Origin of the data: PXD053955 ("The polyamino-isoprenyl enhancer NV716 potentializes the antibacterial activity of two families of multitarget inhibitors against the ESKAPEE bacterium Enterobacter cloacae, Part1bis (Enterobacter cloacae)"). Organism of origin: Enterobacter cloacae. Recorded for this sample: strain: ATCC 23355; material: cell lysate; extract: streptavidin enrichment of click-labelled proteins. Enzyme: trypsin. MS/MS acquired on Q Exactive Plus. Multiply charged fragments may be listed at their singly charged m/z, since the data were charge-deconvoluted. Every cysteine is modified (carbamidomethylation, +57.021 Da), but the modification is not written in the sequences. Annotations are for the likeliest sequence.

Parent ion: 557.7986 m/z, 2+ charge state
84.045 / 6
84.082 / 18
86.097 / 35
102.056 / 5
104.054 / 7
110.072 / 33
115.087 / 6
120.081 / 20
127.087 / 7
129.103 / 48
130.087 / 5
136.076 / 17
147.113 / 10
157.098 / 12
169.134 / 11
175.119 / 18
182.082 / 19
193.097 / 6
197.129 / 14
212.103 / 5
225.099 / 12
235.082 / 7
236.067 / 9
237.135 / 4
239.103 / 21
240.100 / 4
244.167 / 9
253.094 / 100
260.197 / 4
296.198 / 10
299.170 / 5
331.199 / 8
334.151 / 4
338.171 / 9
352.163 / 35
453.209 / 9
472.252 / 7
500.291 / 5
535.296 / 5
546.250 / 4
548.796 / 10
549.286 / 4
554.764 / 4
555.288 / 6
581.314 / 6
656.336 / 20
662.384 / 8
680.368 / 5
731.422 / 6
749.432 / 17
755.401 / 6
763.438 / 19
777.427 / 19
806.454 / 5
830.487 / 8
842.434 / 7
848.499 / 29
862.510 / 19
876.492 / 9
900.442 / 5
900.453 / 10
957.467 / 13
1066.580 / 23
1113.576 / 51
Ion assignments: 182.082 = y_1 +Y; 239.103 = y_2 +G; 338.171 = y_3 +V; 662.384 = y_6 +KPV; 763.438 = y_7 +T; 862.510 = y_8 +V; 500.291 = y_9 2+ +H; 253.094 = b_2 +DH; 352.163 = b_3 +V; 453.209 = b_4 +T; 581.314 = b_5 +K; 777.427 = b_7 +PV; 876.492 = b_8 +V; 235.082 = b_2-H2O; 334.151 = b_3-H2O; 225.099 = a_2; 749.432 = a_7; 848.499 = a_8; 548.796 = p-H2O 2+; 549.286 = p-NH3 2+; 129.103 = int. VG-CO; 157.098 = int. VG; 169.134 = int. PV-CO; 197.129 = int. PV; 237.135 = int. HV; 296.198 = int. PVV; 84.082 = immonium K-NH3; 110.072 = immonium H; 136.076 = immonium Y
Leading candidate: DHVTKPVVGY (confidence 0.99)
Monoisotopic mass: 1113.5819 Da; Mass error: +0.7 ppm; Explained intensity: 60%; Observed mass: 1113.583 Da; Termini: one end was not made by the enzyme